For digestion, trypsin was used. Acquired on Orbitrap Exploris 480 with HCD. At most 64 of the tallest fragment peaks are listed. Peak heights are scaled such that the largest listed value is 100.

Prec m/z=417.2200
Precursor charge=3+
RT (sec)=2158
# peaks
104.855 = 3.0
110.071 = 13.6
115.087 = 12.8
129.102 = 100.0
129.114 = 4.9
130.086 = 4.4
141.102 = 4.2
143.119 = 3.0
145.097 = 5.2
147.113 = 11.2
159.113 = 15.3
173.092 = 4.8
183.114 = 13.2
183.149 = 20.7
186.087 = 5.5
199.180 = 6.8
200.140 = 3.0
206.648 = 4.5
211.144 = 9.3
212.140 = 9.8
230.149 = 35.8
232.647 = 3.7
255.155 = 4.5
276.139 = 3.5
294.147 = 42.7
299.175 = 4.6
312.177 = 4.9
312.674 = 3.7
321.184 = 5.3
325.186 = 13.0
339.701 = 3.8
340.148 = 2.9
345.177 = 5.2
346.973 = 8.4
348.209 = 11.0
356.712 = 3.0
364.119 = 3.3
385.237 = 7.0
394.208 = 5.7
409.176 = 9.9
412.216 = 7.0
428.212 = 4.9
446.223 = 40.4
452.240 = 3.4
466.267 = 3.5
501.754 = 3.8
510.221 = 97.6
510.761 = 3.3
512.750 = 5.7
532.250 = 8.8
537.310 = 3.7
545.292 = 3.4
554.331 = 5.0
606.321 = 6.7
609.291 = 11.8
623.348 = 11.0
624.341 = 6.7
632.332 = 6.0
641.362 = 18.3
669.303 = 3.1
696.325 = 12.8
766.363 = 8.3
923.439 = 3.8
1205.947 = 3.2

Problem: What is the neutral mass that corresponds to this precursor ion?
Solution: In daltons, 1248.638, from (m/z − 1.00728) × 3.

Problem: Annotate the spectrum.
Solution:
  129.102 y1-H2O
  510.221 y4
  294.147 y2
  446.223 y4-CH4SO
  230.149 b2
  183.149 internal PI-CO
  641.362 b6
  325.186 internal PIN
  696.325 y6
  609.291 y5
  147.113 y1
  623.348 b6-H2O
  409.176 y3
  212.140 b2-H2O
  211.144 internal PI
  412.216 internal PINS
  624.341 b6-NH3
  321.184 b6²⁺
  345.177 y3-CH4SO
  554.331 b5
  312.177 b6-H2O²⁺
  130.086 y1-NH3
  923.439 y8
  501.754 y9-H2O²⁺
  312.674 b6-NH3²⁺
  537.310 b5-NH3
  276.139 y2-H2O
  545.292 y5-CH4SO
  510.761 y9²⁺
  364.119 internal TDM[+15.9949]
  340.148 y6-NH3²⁺

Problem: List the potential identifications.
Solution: TKPINSVTDM[+15.9949]K
ID confidence: 0.99
Could also be: -

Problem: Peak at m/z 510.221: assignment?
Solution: Peak m/z 510.221 -> y4: the last 4 residues (TDMK), charge 1+.